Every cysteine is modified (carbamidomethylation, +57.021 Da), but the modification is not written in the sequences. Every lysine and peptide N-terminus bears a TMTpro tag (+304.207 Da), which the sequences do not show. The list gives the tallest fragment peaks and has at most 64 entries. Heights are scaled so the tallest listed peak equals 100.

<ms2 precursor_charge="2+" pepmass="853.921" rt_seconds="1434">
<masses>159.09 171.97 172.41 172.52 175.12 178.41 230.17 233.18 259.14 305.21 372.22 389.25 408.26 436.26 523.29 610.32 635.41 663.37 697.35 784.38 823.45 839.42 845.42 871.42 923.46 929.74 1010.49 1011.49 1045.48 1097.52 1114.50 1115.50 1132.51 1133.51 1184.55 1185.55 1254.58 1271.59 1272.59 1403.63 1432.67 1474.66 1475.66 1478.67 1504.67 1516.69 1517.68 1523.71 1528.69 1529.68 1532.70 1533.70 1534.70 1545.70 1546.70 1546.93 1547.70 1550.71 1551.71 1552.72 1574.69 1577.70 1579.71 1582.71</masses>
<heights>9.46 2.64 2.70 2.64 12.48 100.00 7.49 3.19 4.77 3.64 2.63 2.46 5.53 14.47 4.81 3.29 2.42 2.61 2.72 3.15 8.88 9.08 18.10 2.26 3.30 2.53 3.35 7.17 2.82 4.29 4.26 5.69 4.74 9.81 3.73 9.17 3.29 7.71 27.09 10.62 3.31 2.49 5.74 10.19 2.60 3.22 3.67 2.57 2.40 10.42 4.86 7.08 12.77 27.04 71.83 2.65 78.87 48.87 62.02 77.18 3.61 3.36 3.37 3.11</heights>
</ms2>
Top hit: MSSSSSSSSWLTR
Confidence in the match: 0.99
Share of listed intensity explained: 14%
Cleavages seen: 10 of 12
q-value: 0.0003
Species: Homo sapiens
Termini: one end was not made by the enzyme
Explained peaks:
159.09 → immonium W
175.12 → y1
259.14 → y2-17
305.21 → tag ion
372.22 → y3-17
389.25 → y3
408.26 → a1
436.26 → b1
523.29 → b2
610.32 → b3
697.35 → b4
784.38 → b5
871.42 → b6
923.46 → y8
1010.49 → y9
1045.48 → b8
1097.52 → y10
1114.50 → b9-18
1115.50 → b9-18+i
1132.51 → b9
1184.55 → y11
1271.59 → y12

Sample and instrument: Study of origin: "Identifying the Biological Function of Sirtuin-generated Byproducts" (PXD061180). Organism of origin: Homo sapiens. The sample: strain: HCT116; material: cell lysate; extract: soluble fraction after 48-58 °C heat gradient; multiplexed treatments: water control, O-acetyl-ADP-ribose, ADP-ribose, nicotinamide, NAD, AMP (1 mM each). The protease used was trypsin. Mass spectrometer: Orbitrap Fusion Lumos. Fragmentation method: HCD.